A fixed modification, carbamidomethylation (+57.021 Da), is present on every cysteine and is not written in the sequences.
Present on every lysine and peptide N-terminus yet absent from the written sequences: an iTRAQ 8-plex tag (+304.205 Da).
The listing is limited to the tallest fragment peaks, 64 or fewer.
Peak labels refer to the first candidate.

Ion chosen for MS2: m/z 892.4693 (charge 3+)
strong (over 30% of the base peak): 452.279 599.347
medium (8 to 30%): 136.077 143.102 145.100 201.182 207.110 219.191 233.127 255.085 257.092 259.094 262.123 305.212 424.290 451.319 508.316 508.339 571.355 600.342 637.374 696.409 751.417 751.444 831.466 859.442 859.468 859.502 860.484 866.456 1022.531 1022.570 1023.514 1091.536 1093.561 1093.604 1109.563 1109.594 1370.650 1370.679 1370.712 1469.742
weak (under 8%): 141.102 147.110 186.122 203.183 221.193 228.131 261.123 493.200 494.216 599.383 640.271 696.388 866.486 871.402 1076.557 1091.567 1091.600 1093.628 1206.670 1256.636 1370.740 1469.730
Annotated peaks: imm(Y) 136.077 | internal PY-28 233.127 | internal PY 261.123 | whole tag 305.212 | a1 424.290 | y1 451.319 | b1 452.279 | y2 508.339 | a2 571.355 | b2 599.347 | y3 637.374 | b3 696.409 | y4 751.417 | b4 859.468 | y5 866.456 | b5 1022.531 | y8-17 1076.557 | b6-18 1091.536 | y8 1093.561 | b6 1109.563 | y9 1206.670 | b7 1256.636 | b8 1370.679 | b9 1469.742
Candidate: FFPYYSFNVLGGLDNEGK
Confidence: confident, 99%
Modifications: only the fixed ones
Calculated monoisotopic mass: 2674.3893 Da
Precursor mass error: -1.2 ppm
Bond coverage: 15 of 17
From protein: Proteasome subunit beta (Ahy_A02g006243, A0A445E9A2)
Protein's organism: Arachis hypogaea

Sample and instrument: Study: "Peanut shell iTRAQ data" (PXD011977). Sample origin: Arachis hypogaea. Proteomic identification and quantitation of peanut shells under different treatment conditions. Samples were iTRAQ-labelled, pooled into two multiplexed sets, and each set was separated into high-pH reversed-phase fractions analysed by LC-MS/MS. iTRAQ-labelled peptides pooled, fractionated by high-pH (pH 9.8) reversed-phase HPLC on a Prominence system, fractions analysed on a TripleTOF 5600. Sample details: run type: fraction series; material: shell; extract: high-pH reversed-phase peptide fraction; itraq channels: mixed treatment conditions. The proteins were cleaved with trypsin. The instrument was TripleTOF 5600.